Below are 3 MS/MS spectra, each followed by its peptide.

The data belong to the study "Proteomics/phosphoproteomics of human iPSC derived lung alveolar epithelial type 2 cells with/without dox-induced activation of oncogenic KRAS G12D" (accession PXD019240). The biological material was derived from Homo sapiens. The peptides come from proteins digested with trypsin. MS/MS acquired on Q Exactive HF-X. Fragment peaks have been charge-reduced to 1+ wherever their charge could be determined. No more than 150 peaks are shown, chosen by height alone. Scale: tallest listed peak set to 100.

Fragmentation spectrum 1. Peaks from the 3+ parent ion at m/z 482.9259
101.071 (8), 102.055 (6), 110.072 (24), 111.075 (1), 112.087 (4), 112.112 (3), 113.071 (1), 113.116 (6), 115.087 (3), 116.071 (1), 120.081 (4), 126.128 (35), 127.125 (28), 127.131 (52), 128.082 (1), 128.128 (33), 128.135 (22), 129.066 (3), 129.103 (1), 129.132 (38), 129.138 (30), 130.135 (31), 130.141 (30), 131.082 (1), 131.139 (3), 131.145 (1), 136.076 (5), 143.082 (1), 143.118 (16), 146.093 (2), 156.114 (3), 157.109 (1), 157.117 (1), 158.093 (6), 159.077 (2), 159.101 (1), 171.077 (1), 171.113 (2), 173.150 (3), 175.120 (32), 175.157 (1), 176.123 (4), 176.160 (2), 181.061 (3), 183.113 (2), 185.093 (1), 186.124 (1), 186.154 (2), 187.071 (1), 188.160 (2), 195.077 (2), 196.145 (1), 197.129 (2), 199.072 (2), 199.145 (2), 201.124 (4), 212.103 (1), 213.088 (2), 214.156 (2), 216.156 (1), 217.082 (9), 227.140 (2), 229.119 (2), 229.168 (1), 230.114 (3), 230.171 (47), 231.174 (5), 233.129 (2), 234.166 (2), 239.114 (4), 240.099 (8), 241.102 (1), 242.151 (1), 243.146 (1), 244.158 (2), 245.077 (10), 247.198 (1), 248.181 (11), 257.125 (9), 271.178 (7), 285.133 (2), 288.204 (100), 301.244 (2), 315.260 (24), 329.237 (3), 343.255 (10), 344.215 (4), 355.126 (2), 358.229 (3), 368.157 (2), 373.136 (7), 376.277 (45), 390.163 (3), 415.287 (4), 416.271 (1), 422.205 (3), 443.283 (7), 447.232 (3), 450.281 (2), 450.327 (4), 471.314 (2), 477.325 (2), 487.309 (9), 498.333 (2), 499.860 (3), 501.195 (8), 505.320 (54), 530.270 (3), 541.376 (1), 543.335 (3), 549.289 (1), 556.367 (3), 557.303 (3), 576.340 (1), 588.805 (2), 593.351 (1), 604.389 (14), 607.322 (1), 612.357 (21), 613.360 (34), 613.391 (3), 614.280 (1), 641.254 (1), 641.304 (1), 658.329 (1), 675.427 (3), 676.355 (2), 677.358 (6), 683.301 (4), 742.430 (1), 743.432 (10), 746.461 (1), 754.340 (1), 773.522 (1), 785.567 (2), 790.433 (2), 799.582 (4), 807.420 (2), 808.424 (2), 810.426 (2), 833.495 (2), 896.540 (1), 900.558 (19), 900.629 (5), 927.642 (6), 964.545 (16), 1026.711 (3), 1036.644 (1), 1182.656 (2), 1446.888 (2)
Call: DEQQISAAVEK[TMT6plex]
Est. probability: 99%
Error: -0.4 ppm | Matched intensity: 49% | Protein match: Hydroxysteroid dehydrogenase-like protein 2 (HSDL2, Q6YN16) | Species: Homo sapiens | Measured neutral mass: 1445.756 Da
Annotated peaks: [(505.320, "y2"), (127.131, "tag reporter"), (230.171, "whole tag"), (376.277, "y1"), (129.132, "tag reporter"), (126.128, "tag reporter"), (128.128, "tag reporter"), (130.135, "tag reporter"), (129.138, "tag reporter"), (130.141, "tag reporter"), (127.125, "tag reporter"), (128.135, "tag reporter"), (604.389, "y3"), (245.077, "b2"), (487.309, "y2-18"), (217.082, "a2"), (101.071, "imm. Q"), (501.195, "b4"), (373.136, "b3"), (102.055, "imm. E"), (231.174, "whole tag M+1"), (683.301, "b6-18"), (675.427, "y4"), (131.139, "tag reporter"), (230.114, "int SAA"), (244.158, "y2-18^2"), (355.126, "b3-18"), (833.495, "y6"), (614.280, "b5"), (242.151, "int AAV"), (131.145, "tag reporter"), (212.103, "int SAA-18"), (754.340, "b7-18"), (746.461, "y5")]

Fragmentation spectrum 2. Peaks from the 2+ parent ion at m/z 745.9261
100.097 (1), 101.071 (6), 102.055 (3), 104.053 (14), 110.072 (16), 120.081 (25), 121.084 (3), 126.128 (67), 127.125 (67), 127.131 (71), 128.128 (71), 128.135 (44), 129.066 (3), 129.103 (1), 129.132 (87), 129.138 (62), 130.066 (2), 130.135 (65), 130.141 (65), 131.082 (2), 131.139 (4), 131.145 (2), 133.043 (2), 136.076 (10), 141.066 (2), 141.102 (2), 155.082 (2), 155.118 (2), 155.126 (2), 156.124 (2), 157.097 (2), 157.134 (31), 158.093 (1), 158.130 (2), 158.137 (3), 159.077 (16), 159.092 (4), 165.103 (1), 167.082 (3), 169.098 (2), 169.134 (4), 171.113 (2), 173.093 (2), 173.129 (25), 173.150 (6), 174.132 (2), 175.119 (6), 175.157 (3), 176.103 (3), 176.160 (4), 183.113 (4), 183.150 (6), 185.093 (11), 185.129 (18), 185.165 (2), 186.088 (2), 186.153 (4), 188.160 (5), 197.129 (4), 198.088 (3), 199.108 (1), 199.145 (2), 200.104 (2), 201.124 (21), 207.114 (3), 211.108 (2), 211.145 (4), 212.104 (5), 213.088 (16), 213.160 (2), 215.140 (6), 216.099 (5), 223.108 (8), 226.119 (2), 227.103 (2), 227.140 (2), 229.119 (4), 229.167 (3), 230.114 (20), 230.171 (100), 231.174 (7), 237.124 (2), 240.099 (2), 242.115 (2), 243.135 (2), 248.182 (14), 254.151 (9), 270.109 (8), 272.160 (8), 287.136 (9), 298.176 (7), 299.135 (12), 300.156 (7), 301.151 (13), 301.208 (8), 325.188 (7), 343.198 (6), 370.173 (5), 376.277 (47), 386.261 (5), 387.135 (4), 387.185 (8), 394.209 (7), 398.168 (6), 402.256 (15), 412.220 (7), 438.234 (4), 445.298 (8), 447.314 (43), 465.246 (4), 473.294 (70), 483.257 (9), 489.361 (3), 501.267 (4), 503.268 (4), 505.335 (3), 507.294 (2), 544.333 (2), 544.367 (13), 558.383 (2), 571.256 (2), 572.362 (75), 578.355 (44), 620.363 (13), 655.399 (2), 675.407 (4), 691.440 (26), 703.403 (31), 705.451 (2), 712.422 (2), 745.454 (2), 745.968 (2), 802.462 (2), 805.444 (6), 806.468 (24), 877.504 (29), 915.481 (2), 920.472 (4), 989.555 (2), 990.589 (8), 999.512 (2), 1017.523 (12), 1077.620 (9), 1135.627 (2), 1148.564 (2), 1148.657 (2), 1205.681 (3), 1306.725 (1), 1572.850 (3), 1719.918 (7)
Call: AITGASLADIMAK[TMT6plex]
Est. probability: 99%
Error: -0.0 ppm | Matched intensity: 60% | Protein match: Large ribosomal subunit protein eL24 (RPL24, P83731) | Species: Homo sapiens | Measured neutral mass: 1489.838 Da
Annotated peaks: [(230.171, "whole tag"), (129.132, "tag reporter"), (127.131, "tag reporter"), (128.128, "tag reporter"), (126.128, "tag reporter"), (127.125, "tag reporter"), (130.141, "tag reporter"), (130.135, "tag reporter"), (129.138, "tag reporter"), (376.277, "y1"), (578.355, "y3"), (128.135, "tag reporter"), (447.314, "y2"), (157.134, "a2"), (877.504, "y6"), (691.440, "y4"), (806.468, "y5"), (230.114, "int TGA"), (185.129, "b2"), (104.053, "imm. M"), (483.257, "b6-18"), (1077.620, "y8"), (254.151, "int ITG-18"), (272.160, "int ITG"), (990.589, "y7"), (300.156, "int LAD"), (325.188, "b4-18"), (231.174, "whole tag M+1"), (343.198, "b4"), (216.099, "int GAS"), (212.104, "int TGA-18"), (131.139, "tag reporter"), (501.267, "b6"), (158.137, "a2 M+1"), (1205.681, "y10"), (198.088, "int GAS-18"), (131.145, "tag reporter"), (1148.657, "y9"), (1306.725, "y11")]

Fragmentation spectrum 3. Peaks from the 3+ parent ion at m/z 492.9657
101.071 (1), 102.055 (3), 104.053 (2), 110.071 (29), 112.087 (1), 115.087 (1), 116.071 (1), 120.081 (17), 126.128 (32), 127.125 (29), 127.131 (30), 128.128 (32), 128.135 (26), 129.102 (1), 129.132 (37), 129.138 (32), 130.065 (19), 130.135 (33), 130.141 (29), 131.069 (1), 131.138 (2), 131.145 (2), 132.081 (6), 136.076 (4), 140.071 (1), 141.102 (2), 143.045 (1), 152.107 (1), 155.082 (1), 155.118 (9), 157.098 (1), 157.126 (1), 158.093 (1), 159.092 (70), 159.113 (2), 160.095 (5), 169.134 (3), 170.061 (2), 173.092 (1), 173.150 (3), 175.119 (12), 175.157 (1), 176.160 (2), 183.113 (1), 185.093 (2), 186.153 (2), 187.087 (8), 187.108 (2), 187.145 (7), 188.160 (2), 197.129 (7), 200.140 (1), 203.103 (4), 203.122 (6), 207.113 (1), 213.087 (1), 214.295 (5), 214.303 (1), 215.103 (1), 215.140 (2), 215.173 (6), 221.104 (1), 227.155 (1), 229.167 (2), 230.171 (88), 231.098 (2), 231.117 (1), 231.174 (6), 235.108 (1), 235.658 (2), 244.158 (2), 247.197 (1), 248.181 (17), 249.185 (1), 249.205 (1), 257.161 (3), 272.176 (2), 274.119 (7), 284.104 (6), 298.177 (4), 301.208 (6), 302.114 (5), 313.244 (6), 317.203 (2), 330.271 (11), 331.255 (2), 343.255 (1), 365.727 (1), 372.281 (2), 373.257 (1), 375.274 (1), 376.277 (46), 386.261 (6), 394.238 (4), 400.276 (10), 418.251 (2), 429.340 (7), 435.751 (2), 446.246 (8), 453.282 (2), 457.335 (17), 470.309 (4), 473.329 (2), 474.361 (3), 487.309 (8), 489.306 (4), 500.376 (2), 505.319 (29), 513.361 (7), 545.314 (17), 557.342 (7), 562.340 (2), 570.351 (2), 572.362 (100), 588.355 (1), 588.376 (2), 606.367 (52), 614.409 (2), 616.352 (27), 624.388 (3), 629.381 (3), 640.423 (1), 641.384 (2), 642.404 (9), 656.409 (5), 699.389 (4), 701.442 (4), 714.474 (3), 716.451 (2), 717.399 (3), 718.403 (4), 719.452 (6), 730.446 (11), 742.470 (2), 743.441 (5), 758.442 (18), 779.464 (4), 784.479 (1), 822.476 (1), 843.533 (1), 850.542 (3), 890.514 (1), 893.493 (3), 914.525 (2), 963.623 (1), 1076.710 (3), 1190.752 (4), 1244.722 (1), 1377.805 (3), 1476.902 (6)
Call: K[TMT6plex]VDWLTEK[TMT6plex]
Est. probability: 90%
Error: -0.1 ppm | Matched intensity: 65% | Measured neutral mass: 1475.875 Da
Annotated peaks: [(572.362, "b3"), (230.171, "whole tag"), (159.092, "imm. W"), (606.367, "y3"), (376.277, "y1"), (129.132, "tag reporter"), (130.135, "tag reporter"), (129.138, "tag reporter"), (126.128, "tag reporter"), (128.128, "tag reporter"), (127.131, "tag reporter"), (505.319, "y2"), (127.125, "tag reporter"), (130.141, "tag reporter"), (128.135, "tag reporter"), (758.442, "b4"), (457.335, "b2"), (730.446, "a4"), (330.271, "a1"), (487.309, "y2-18"), (197.129, "int LT-18"), (429.340, "a2"), (187.145, "int LT-28"), (274.119, "int DW-28"), (231.174, "whole tag M+1"), (719.452, "y4"), (302.114, "int DW"), (160.095, "imm. W M+1"), (701.442, "y4-18"), (203.103, "int TE-28"), (102.055, "imm. E"), (244.158, "y2-18^2"), (131.138, "tag reporter"), (131.145, "tag reporter"), (215.140, "int LT"), (187.108, "int VD-28"), (231.098, "int TE"), (588.355, "y3-18"), (215.103, "int VD"), (213.087, "int TE-18")]